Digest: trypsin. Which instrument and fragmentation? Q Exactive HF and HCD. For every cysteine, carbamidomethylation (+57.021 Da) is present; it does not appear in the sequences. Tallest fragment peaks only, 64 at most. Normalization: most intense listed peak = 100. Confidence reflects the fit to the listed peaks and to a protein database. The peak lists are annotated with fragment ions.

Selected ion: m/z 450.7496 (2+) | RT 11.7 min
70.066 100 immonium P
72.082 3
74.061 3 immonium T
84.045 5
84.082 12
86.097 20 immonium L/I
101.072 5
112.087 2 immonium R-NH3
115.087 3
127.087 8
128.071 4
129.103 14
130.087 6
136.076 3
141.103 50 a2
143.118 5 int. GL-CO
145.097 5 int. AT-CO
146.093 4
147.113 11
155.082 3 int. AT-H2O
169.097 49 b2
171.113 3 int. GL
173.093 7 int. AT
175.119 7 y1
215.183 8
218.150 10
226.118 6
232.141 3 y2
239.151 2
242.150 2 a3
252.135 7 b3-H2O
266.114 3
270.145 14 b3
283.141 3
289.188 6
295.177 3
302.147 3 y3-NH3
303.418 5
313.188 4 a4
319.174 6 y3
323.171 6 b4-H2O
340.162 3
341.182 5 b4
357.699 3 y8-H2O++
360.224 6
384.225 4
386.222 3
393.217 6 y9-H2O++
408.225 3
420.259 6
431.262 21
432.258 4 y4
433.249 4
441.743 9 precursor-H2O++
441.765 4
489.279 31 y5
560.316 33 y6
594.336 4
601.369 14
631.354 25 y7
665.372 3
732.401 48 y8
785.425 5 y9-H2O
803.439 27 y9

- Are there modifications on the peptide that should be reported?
  No reportable modification.

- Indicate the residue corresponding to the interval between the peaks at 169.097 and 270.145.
  The step is 101.048; threonine (T) has residue mass 101.048 and matches it.

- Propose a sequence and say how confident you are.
  1. PATAAGLSGR | 99%

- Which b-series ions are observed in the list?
  b2, b3 and b4.